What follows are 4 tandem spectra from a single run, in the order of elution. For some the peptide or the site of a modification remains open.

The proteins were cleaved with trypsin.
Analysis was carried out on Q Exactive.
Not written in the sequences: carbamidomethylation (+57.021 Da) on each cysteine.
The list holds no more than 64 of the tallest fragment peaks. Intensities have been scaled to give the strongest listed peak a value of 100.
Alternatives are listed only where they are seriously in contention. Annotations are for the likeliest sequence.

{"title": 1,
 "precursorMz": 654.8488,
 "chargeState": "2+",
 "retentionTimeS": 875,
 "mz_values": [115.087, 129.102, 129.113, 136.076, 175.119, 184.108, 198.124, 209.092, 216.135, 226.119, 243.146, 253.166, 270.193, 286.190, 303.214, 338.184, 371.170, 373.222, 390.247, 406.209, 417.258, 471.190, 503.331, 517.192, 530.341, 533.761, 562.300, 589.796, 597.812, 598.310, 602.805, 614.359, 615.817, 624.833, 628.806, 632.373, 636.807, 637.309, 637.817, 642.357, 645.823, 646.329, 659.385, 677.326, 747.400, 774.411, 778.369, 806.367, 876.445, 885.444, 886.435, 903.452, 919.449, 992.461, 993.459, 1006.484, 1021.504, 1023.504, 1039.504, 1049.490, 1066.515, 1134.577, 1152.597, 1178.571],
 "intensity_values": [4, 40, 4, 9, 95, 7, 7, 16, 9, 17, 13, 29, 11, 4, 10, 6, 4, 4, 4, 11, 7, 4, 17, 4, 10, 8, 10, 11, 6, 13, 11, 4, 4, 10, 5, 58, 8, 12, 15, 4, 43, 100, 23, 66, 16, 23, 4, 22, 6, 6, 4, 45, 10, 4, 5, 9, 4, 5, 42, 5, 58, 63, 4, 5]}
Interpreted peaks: 175.119 = y1 +R | 303.214 = y2 +K | 390.247 = y3 +S | 503.331 = y4 +I | 632.373 = y5 +E | 747.400 = y6 +D | 876.445 = y7 +E | 1039.504 = y8 +Y | 598.310 = y9++ +R | 270.193 = b2 +IR | 562.300 = b4 +YE | 677.326 = b5 +D | 806.367 = b6 +E | 919.449 = b7 +I | 1006.484 = b8 +S | 1134.577 = b9 +K | 286.190 = y2-NH3 | 373.222 = y3-NH3 | 614.359 = y5-H2O | 1021.504 = y8-H2O | 1178.571 = y9-NH3 | 589.796 = y9-NH3++ | 253.166 = b2-NH3 | 778.369 = a6 | 646.329 = prec-NH3++ | 198.124 = int(SK-H2O) | 216.135 = int(SK) | 129.113 = imm(R) | 136.076 = imm(Y)
Possible peptides:
1) IRYEDEISKR - confident, 99%
Elemental formula: C56H93N17O19 | Theoretical neutral mass: 1307.6834 Da | Precursor mass error: -0.2 ppm

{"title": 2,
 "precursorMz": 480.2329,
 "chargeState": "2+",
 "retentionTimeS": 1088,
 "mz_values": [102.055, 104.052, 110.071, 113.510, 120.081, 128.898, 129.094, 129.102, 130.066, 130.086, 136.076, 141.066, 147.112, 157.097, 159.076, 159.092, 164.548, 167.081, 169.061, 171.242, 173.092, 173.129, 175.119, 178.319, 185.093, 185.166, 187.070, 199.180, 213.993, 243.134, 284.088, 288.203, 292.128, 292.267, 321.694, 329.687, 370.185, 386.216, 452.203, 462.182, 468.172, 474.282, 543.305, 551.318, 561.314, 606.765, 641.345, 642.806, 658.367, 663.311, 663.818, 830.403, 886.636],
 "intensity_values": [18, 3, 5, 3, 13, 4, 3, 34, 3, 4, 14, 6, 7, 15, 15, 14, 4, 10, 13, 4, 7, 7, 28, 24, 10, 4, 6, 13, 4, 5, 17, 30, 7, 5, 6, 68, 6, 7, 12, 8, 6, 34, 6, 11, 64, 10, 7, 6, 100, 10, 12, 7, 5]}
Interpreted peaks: 175.119 = y1 +R | 288.203 = y2 +I | 474.282 = y3 +W | 561.314 = y4 +S | 658.367 = y5 +P | 329.687 = y5++ | 187.070 = b2 +EG | 543.305 = y4-H2O | 641.345 = y5-NH3 | 169.061 = b2-H2O | 284.088 = b3-H2O | 468.172 = b5-H2O | 102.055 = a1 | 159.076 = a2 | 157.097 = int(PS-CO) | 167.081 = int(PS-H2O) | 185.093 = int(PS) | 159.092 = imm(W)
Possible peptides:
1) EGDPSWIR - confident, 99%
Elemental formula: C42H62N12O14 | Theoretical neutral mass: 958.4508 Da | Precursor mass error: +0.4 ppm

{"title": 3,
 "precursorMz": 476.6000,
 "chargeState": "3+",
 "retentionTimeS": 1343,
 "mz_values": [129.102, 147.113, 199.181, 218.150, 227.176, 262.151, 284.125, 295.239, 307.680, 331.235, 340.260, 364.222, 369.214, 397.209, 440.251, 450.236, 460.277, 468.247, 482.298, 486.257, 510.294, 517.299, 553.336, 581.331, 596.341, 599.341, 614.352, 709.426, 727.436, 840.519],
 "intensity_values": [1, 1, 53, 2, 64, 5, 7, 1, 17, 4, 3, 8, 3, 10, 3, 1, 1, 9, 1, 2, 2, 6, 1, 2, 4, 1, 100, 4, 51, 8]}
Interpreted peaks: -
Possible peptides: no peptide assigned

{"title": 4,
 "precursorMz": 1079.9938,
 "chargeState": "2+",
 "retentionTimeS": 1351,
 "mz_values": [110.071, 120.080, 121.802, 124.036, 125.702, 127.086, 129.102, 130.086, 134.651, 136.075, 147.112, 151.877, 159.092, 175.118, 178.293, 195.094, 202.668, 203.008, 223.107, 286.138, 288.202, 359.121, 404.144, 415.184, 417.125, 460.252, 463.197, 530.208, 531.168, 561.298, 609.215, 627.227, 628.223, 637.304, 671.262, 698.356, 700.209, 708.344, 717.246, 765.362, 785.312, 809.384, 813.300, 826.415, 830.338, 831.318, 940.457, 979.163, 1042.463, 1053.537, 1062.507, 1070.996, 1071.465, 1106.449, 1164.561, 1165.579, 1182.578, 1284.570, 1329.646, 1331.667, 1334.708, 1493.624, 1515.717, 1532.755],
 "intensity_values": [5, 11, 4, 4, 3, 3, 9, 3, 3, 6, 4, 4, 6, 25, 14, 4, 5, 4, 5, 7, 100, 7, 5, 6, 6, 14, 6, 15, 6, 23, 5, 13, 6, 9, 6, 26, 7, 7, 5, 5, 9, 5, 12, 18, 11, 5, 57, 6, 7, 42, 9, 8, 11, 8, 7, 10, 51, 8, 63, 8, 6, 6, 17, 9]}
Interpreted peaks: 175.118 = y1 +R | 288.202 = y2 +L | 460.252 = y4 +GD | 561.298 = y5 +T | 698.356 = y6 +H | 826.415 = y7 +Q | 940.457 = y8 +N | 1053.537 = y9 +I | 1182.578 = y10 +E | 1329.646 = y11 +F | 1515.717 = y12 +W | 286.138 = b3 +LGD | 415.184 = b4 +E | 530.208 = b5 +D | 830.338 = b7 +NW | 1106.449 = b9 +FE | 809.384 = y7-NH3 | 1164.561 = y10-H2O | 627.227 = b6-NH3 | 813.300 = b7-NH3 | 1070.996 = prec-H2O++ | 1071.465 = prec-NH3++ | 359.121 = int(EDN) | 417.125 = int(GDED) | 463.197 = int(WFE) | 110.071 = imm(H) | 120.080 = imm(F) | 159.092 = imm(W)
Possible peptides:
1) LGDEDNWFEINQHTGDLR - confident, 99%
Elemental formula: C93H135N27O33 | Theoretical neutral mass: 2157.9716 Da | Precursor mass error: +0.7 ppm